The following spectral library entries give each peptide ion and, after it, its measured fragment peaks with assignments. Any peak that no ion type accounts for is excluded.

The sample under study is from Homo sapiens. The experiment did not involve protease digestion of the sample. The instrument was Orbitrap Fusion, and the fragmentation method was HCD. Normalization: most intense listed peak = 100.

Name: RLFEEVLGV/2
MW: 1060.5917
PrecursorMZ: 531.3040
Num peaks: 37
84.044 3 immonium E-H2O
86.096 53 immonium L/I
102.055 4 immonium E
112.087 2 immonium R-NH3
118.086 26 y1
120.081 5 immonium F
143.118 2 int(LG-CO)
157.097 5 y2-H2O
171.113 8 int(LG)
175.108 68 y2
185.165 1 int(VL-CO)
213.160 1 int(VL)
253.166 3 b2-NH3
277.118 1 int(FE)
288.192 20 y3
387.261 2 y4
387.712 7 b6²⁺
389.266 1 a3
400.235 1 b3-NH3
417.262 4 b3
444.253 13 b7²⁺
472.764 15 b8²⁺
518.309 5 a4
522.299 6 parent-H2O²⁺
529.278 4 b4-NH3
546.304 16 b4
647.352 22 a5
657.335 1 b5-H2O
658.321 6 b5-NH3
675.346 70 b5
746.420 23 a6
756.404 5 b6-H2O
774.415 88 b6
859.504 24 a7
887.498 100 b7
916.526 3 a8
944.520 36 b8
P(correct): 99%